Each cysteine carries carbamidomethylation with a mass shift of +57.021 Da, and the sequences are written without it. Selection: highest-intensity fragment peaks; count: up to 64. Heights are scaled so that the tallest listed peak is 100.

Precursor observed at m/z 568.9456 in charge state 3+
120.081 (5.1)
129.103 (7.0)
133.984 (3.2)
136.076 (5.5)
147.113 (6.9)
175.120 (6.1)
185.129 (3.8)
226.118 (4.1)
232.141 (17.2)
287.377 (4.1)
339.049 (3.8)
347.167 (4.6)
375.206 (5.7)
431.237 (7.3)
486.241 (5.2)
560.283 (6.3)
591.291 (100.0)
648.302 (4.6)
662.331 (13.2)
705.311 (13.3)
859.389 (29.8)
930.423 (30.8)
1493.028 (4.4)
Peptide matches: {"TPVDEYPGALAPFN[+0.9840]GR": 0.98}
PTMs: deamidation on N14
Elemental formula: C77H113N19O25
Error: -0.3 ppm
Bonds covered: 8 of 15
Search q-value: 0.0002
Fragment annotation:
175.120,y1
232.141,y2
347.167,y3
591.291,y5
662.331,y6
705.311,b6
859.389,b8
930.423,b9
185.129,internal AL
226.118,internal PGA
120.081,Imm-F
136.076,Imm-Y

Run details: Organisms in this study: Spodoptera frugiperda and Trichoplusia ni. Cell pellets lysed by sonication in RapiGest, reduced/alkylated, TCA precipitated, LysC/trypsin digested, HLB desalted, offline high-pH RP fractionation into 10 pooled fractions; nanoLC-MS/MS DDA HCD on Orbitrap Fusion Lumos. Sample conditions: strain: High Five; material: cells; extract: tryptic peptides, high pH reversed-phase prefractionated; method: MaxQuant Andromeda peak list, HCD FTMS. enzyme=trypsin. Where isotope peaks gave a fragment's charge, it was converted to its singly charged m/z.